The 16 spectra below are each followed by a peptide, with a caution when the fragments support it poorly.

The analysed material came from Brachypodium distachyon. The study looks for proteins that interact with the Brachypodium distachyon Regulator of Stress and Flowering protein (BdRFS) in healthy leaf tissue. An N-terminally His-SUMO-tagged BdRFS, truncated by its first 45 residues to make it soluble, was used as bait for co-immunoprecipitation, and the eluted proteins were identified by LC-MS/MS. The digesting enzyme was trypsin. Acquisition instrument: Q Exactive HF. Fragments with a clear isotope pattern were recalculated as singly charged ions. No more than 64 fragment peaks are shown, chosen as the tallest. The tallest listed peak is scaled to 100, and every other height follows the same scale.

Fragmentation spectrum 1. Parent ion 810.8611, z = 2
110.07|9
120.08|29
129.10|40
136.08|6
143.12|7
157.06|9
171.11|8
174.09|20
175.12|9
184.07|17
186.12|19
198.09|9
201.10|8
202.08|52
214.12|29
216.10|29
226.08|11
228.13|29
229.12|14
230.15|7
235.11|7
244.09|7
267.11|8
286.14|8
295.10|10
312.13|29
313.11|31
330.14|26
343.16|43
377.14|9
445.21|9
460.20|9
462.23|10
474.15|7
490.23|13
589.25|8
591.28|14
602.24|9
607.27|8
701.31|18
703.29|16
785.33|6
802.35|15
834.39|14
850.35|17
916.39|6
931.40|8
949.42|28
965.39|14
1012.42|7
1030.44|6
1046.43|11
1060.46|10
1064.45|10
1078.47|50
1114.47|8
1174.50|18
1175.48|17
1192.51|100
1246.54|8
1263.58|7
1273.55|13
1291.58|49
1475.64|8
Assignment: QTM[+15.9949]IATDDGPDNQAK (speculative)
Annotated peaks:
129.10	y1-H2O
802.35	p-NH3²⁺
490.23	b4
1046.43	b10
1060.46	y10
377.14	b3
1475.64	y14-NH3
1114.47	y11-NH3

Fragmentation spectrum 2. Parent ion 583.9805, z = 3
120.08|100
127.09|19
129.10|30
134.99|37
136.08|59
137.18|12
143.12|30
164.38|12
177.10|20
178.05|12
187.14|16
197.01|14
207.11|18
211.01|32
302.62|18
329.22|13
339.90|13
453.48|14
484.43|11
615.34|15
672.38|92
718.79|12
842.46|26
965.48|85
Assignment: FADRAFTVGIGGPVGTGK (tentative)
Annotated peaks:
120.08	imm. F
672.38	y8
965.48	b9
129.10	y1-H2O
842.46	y10
615.34	y7

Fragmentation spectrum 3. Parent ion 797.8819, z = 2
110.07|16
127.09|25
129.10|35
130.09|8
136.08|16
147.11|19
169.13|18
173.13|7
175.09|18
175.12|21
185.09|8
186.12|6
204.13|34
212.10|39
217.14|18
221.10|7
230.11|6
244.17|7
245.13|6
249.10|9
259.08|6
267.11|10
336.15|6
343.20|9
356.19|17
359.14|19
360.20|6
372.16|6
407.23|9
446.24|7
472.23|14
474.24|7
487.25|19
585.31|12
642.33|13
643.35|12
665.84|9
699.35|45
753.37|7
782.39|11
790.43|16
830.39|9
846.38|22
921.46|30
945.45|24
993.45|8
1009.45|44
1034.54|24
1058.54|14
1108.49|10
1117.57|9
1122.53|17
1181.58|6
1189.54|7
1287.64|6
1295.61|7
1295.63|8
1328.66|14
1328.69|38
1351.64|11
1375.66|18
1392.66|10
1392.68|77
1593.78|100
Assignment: AMPNM[+15.9949]LMFRPADGK (firm)
Calculated monoisotopic mass: 1593.7466 Da | Matched intensity: 38% | Organism: Brachypodium distachyon | Residues the ladder does not order: A1-M2, P10-D12
Annotated peaks:
1392.68	y12
1328.69	y12-CH4SO
129.10	y1-H2O
204.13	y2
921.46	y8
1034.54	y9
487.25	y5
147.11	y1
359.14	int(PNM[+15.9949])
1375.66	y12-NH3
175.09	a2
790.43	y7
472.23	int(PNM[+15.9949]L)
643.35	y6
1108.49	b9
1295.63	y11
130.09	y1-NH3
753.37	y13-H2O²⁺
186.12	y2-H2O
1181.58	y10

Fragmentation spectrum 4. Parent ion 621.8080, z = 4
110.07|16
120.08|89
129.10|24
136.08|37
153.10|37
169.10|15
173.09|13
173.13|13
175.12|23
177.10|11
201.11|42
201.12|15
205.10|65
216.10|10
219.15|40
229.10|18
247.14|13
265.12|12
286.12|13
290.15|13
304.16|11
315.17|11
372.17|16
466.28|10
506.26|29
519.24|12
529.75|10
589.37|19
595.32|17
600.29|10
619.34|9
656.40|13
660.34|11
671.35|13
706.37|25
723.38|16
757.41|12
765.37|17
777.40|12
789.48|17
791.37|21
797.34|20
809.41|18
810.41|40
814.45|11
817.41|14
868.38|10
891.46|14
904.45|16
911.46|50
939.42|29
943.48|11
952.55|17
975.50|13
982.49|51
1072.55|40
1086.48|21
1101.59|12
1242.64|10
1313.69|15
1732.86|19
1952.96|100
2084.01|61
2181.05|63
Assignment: FGVPMGYGGPHAAFLATSQEYKR (firm)
Calculated monoisotopic mass: 2483.2056 Da | Matched intensity: 55% | Organism: Brachypodium distachyon | Residues the ladder does not order: F1-G2, G6-Y7, G8-A12, F14-L15, Y21-K22
Annotated peaks:
1952.96	y18
120.08	imm. F
205.10	b2
2181.05	y20
2084.01	y19
982.49	y8
911.46	y7
201.11	int(PM-CO)
810.41	y6
136.08	imm. Y
175.12	y1
1732.86	y16
229.10	int(PM)
595.32	y4
723.38	y5
110.07	imm. H
1313.69	y11
173.09	int(AT)
290.15	int(AAF)
286.12	int(PMG)
177.10	a2
304.16	b3
466.28	y3
216.10	int(SQ)
1242.64	y10

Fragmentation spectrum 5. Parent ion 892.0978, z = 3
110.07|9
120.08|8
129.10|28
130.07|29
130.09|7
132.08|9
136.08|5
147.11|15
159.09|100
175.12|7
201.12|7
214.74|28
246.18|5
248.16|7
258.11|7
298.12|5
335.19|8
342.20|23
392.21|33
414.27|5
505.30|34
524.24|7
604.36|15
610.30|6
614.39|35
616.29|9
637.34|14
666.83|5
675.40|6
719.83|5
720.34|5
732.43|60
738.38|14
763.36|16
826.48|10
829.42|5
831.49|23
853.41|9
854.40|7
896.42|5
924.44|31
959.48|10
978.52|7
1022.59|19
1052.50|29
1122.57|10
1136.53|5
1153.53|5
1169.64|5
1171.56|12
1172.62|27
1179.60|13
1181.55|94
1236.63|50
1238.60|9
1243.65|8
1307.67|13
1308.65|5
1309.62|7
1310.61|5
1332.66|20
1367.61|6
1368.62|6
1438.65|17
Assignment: DAVTHLTDAQEWAGGGSM[+15.9949]VGAVLGSTK (firm)
Calculated monoisotopic mass: 2673.2704 Da | Matched intensity: 65% | Organism: Brachypodium distachyon | Residues the ladder does not order: D1-H5, G16-S17
Annotated peaks:
159.09	y3-H2O²⁺
1181.55	b11
732.43	y8
1236.63	y14
505.30	y5
392.21	y4
924.44	b9
1052.50	b10
129.10	y1-H2O
831.49	y9
1438.65	b13
604.36	y6
147.11	y1
738.38	b7
637.34	b6
1307.67	y15
1179.60	y13
1122.57	y12
110.07	imm. H
853.41	b8
335.19	y3
248.16	y2
130.09	y1-NH3
258.11	int(QE)
201.12	int(VT)
524.24	b5
978.52	y10
610.30	y14-NH3²⁺
675.40	y7
1367.61	b12
719.83	b13²⁺

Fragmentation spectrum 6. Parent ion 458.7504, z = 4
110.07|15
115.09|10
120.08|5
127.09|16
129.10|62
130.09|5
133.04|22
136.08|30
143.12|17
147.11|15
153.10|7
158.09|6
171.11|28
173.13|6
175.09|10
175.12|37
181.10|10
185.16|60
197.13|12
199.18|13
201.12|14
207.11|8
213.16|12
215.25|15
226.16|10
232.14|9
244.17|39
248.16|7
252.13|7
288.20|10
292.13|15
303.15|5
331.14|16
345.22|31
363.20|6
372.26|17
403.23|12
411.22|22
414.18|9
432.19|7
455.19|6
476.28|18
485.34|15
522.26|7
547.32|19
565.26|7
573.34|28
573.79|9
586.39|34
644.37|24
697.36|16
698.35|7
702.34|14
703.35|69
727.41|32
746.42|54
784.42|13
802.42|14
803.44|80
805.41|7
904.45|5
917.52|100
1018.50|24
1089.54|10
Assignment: KPAEQAHAANAGLDIAVR (firm)
Calculated monoisotopic mass: 1830.9700 Da | Matched intensity: 15% | Organism: Brachypodium distachyon | Residues the ladder does not order: K1-P2, A3-A6, H7-A9, D14-I15, A16-V17
Annotated peaks:
175.12	y1
345.22	y3
573.34	y5
1018.50	b10
110.07	imm. H
403.23	y12³⁺
226.16	b2
1089.54	b11
573.79	b12²⁺
565.26	b12-NH3²⁺
158.09	y1-NH3
904.45	b9

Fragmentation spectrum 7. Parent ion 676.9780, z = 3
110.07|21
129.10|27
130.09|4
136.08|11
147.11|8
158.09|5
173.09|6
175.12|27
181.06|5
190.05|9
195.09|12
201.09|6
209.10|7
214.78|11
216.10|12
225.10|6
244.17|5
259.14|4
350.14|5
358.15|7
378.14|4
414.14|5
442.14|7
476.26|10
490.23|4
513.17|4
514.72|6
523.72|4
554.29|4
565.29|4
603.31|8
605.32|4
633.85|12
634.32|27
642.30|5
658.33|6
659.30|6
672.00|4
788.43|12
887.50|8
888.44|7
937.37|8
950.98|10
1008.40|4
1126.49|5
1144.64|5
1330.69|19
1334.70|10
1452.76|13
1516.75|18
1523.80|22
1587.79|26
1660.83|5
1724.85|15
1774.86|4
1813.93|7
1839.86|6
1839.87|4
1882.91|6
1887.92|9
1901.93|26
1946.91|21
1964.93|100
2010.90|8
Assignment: [+42.0106]-M[+15.9949]DHAADAHRTDLM[+15.9949]TITR (good)
Calculated monoisotopic mass: 2027.9153 Da | Matched intensity: 29% | Organism: Brachypodium distachyon | Residues the ladder does not order: A5-D6, A7-T16
Annotated peaks:
175.12	y1
1587.79	y14
1523.80	y14-CH4SO
110.07	imm. H
1330.69	y11
1516.75	y13
1724.85	y15
1452.76	y13-CH4SO
190.05	b1
442.14	b3
414.14	a3
158.09	y1-NH3
378.14	b3-CH4SO
1839.87	y16
513.17	b4
259.14	y2-NH3

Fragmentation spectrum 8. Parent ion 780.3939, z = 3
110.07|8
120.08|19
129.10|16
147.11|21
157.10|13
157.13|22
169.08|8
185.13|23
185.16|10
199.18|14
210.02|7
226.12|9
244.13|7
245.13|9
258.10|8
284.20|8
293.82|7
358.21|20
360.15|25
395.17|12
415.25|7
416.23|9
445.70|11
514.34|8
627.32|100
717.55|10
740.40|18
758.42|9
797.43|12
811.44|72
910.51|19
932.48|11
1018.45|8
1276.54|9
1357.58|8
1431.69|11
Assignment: SSNAPLMTDLDGNIVAIPNPSGR (good)
Calculated monoisotopic mass: 2338.1587 Da | Matched intensity: 50% | Organism: Brachypodium distachyon | Residues the ladder does not order: S1-A4, P5-I14, P18-N19, P20-R23
Annotated peaks:
627.32	y6
811.44	y8
360.15	b4
185.13	int(AI)
157.13	int(AI-CO)
910.51	y9
740.40	y7
416.23	y4
284.20	int(IVA)

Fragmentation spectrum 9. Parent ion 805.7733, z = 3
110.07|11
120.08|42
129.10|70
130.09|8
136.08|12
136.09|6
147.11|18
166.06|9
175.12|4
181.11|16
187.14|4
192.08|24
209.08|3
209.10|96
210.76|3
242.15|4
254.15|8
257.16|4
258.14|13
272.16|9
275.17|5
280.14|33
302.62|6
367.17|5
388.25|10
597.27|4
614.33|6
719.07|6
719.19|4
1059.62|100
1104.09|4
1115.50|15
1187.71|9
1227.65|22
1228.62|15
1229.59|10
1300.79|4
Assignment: AHASTEGVTNFLKPSVAGFLLQK (good)
Calculated monoisotopic mass: 2414.2958 Da | Matched intensity: 76% | Organism: Brachypodium distachyon | Residues the ladder does not order: A1-H2, T5-E6, G7-F11, P14-L20
Annotated peaks:
1059.62	y10
209.10	b2
129.10	y1-H2O
120.08	imm. F
280.14	b3
147.11	y1
181.11	a2
1115.50	b11
258.14	y2-NH3
110.07	imm. H
388.25	y3
1187.71	y11
130.09	y1-NH3
367.17	b4
275.17	y2
1104.09	y21²⁺
1300.79	y12
257.16	y2-H2O
597.27	b6
242.15	int(LQ)

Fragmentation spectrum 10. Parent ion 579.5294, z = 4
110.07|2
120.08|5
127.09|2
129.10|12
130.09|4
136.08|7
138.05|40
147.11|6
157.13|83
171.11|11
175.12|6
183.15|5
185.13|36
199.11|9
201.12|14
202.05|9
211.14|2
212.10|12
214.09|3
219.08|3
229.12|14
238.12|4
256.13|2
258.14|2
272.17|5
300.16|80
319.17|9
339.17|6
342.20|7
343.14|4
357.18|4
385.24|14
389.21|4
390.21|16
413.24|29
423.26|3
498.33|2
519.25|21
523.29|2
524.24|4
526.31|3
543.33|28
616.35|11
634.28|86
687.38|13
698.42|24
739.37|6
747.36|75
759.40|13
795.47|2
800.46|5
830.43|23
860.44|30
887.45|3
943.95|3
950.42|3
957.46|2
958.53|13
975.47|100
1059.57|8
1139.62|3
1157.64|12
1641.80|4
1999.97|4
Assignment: AM[+15.9949]PNMLMFRPADGKETAGAYK (good)
Calculated monoisotopic mass: 2314.0908 Da | Matched intensity: 13% | Organism: Brachypodium distachyon | Residues the ladder does not order: A1-M2, N4-L6, M7-K14, E15-Y20
Annotated peaks:
747.36	y14-NH3²⁺
129.10	y1-H2O
136.08	imm. Y
739.37	y7
147.11	y1
120.08	imm. F
1641.80	y15
1999.97	y18
130.09	y1-NH3
219.08	b2

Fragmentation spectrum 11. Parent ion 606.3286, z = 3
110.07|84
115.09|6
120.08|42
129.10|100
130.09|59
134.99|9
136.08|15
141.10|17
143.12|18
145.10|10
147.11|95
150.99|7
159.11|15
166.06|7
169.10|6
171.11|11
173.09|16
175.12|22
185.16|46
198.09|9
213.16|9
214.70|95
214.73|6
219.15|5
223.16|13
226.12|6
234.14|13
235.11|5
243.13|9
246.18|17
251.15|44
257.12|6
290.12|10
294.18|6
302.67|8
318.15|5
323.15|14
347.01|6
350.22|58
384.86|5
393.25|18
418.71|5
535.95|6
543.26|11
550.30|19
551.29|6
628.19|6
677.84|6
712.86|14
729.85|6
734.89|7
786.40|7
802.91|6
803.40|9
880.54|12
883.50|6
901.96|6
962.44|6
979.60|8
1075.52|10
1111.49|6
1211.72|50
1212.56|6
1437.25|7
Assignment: VLHLKGDRQDFDFVK (good)
Calculated monoisotopic mass: 1815.9632 Da | Matched intensity: 48% | Organism: Brachypodium distachyon | Residues the ladder does not order: V1-L2, K5-D12
Annotated peaks:
129.10	y1-H2O
147.11	y1
110.07	imm. H
130.09	y1-NH3
350.22	b3
185.16	a2
120.08	imm. F
393.25	y3
246.18	y2
712.86	b12²⁺
213.16	b2
786.40	b13²⁺
677.84	y11²⁺
802.91	y13²⁺

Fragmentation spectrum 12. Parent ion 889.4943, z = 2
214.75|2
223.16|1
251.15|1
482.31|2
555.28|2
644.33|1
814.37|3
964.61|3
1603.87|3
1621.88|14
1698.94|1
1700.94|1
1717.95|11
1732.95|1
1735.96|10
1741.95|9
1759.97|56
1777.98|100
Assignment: HIFTEADRLGRPLPR (good)
Calculated monoisotopic mass: 1776.9747 Da | Matched intensity: 51% | Organism: Brachypodium distachyon | Residues the ladder does not order: H1-I2, F3-D7, R8-R11, P12-P14
Annotated peaks:
1777.98	p
814.37	b7
964.61	y8
1603.87	b14
482.31	y4
251.15	b2
223.16	a2

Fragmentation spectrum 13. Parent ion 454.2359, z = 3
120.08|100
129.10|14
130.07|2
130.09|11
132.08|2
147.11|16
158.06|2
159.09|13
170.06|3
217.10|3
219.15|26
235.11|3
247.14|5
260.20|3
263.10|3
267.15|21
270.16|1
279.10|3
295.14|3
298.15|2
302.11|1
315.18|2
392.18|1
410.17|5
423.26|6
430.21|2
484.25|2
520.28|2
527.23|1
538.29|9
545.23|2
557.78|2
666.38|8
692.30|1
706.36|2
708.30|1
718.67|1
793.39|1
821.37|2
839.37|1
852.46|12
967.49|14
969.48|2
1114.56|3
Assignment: VFFDWKDYLK (firm)
Calculated monoisotopic mass: 1359.6863 Da | Matched intensity: 91% | Organism: Brachypodium distachyon | Residues the ladder does not order: V1-F2
Annotated peaks:
120.08	imm. F
219.15	a2
267.15	int(FF-CO)
147.11	y1
967.49	y7
129.10	y1-H2O
159.09	imm. W
852.46	y6
130.09	y1-NH3
538.29	y4
666.38	y5
423.26	y3
410.17	int(FFD)
247.14	b2
263.10	int(FD)
295.14	int(FF)
260.20	y2
235.11	int(FD-CO)
279.10	int(DY)
1114.56	y8
315.18	int(WK)
545.23	int(DWKD)
557.78	y8²⁺
520.28	y4-H2O
484.25	y7²⁺
430.21	int(DWK)
392.18	int(DYL)
302.11	int(DW)

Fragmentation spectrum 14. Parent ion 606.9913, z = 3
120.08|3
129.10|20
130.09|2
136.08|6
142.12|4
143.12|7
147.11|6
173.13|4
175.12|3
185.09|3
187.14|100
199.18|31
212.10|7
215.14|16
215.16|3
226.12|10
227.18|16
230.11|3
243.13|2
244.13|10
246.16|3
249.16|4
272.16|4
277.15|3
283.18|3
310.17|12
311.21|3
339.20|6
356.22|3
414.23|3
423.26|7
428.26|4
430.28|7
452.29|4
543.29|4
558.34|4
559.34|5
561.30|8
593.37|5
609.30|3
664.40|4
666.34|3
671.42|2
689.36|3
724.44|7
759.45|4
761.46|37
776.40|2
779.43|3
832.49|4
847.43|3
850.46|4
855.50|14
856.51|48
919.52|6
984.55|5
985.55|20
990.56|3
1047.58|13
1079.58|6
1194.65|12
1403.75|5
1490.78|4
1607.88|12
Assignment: AGTVSPNITQAIDEFKK (good)
Calculated monoisotopic mass: 1817.9523 Da | Matched intensity: 12% | Organism: Brachypodium distachyon | Residues the ladder does not order: A1-T3, P6-I8, T9-Q10, D13-K16
Annotated peaks:
129.10	y1-H2O
212.10	b3-H2O
147.11	y1
1079.58	y9
1403.75	y12
1490.78	y13
850.46	y7
230.11	b3
609.30	b7-H2O
120.08	imm. F
779.43	y6
666.34	y5
130.09	y1-NH3

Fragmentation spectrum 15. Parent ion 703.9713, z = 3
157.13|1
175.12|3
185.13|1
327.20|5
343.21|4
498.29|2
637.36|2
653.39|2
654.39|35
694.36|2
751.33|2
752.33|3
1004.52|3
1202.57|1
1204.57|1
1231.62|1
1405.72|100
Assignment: LSDYGQDYGYNQHEQHR (tentative)
Annotated peaks:
175.12	y1

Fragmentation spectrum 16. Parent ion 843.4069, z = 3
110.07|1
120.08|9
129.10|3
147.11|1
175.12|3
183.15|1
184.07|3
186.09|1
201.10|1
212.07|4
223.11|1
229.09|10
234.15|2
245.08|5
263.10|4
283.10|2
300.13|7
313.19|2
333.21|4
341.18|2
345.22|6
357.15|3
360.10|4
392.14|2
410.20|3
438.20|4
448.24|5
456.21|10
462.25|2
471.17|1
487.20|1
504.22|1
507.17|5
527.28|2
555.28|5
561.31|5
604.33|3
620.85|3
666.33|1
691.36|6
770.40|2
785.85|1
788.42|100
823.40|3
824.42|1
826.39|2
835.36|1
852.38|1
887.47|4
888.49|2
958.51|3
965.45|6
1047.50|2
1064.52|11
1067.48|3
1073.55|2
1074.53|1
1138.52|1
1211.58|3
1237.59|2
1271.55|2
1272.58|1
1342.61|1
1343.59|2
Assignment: NNAGFPHNIVFDEDAVPSGVDVSK (firm)
Calculated monoisotopic mass: 2527.1979 Da | Matched intensity: 83% | Organism: Brachypodium distachyon | Residues the ladder does not order: P6-N8, D12-E13, G19-V20
Annotated peaks:
788.42	y8
1064.52	b10
229.09	b2
456.21	int(PSGVD)
120.08	imm. F
300.13	b3
965.45	b9
691.36	y7
555.28	int(PSGVDV)
507.17	int(FDED)
245.08	int(DE)
448.24	y4
561.31	int(PHNIV)
263.10	int(FD)
333.21	y3
887.47	y9
360.10	int(DED)
212.07	b2-NH3
129.10	y1-H2O
958.51	y10
604.33	y6
357.15	b4
1211.58	b11
462.25	int(PHNI)
341.18	int(VPSG)
234.15	y2
770.40	y8-H2O
1073.55	y11
1047.50	b10-NH3
392.14	int(FDE)
283.10	b3-NH3
504.22	b5
147.11	y1
201.10	a2
835.36	b8-NH3
110.07	imm. H
487.20	b5-NH3
852.38	b8
186.09	int(NA)
785.85	b14²⁺